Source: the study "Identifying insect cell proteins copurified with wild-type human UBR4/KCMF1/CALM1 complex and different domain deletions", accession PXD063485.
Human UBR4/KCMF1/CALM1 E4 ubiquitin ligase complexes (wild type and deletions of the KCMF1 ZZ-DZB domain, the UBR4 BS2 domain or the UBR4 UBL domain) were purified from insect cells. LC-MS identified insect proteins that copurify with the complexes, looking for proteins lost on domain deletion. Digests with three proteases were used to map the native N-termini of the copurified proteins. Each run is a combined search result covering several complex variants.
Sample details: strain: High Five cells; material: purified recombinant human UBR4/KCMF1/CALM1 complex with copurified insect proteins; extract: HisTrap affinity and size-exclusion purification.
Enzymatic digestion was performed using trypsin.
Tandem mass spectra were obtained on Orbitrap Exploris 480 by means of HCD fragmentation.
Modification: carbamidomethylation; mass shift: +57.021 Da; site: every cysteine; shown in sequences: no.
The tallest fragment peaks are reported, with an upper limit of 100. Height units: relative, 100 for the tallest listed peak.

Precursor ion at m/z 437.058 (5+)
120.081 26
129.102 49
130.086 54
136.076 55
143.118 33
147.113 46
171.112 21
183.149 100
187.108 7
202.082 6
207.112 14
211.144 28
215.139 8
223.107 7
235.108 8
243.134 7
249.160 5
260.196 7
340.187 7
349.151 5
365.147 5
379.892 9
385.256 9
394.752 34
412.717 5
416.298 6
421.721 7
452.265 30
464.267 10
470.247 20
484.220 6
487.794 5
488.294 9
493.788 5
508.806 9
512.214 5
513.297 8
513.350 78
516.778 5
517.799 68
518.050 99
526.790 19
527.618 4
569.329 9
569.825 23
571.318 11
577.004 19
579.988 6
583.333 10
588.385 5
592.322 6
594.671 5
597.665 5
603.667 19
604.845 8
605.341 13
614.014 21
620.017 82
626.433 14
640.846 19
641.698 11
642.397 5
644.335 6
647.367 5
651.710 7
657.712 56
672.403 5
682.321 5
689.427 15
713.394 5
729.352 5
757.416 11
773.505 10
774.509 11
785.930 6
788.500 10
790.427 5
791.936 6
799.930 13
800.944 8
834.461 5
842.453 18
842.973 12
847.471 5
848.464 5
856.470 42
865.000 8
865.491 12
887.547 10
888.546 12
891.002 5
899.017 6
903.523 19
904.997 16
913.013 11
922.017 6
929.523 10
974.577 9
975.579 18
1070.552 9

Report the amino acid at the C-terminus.
That is lysine (K).

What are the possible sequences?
{"IPIEAKREDLLDVTRTALK": "near certain, 99%"}

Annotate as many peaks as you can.
129.10	y1-H2O
130.09	y1-NH3
147.11	y1
183.15	a2
211.14	b2
260.20	y2
340.19	internal PIE
394.75	y7 2+
452.27	y8 2+
508.81	y9 2+
526.79	b9 2+
577.00	y15 3+
583.33	b10 2+
588.39	y5
620.02	y16 3+
657.71	y17 3+
672.40	y6-NH3
689.43	y6
788.50	y7
865.00	y15 2+
903.52	y8
929.52	y16 2+

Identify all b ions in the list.
b2, b9 and b10.

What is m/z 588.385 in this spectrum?
The annotation at m/z 588.385 is y5, which stands for the last 5 residues (RTALK), charge 1+.

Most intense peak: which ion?
mz=183.149; ion=a2; description=the first 2 residues (IP), charge 1+, minus CO

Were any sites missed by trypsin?
3: after K6, R7 and R15.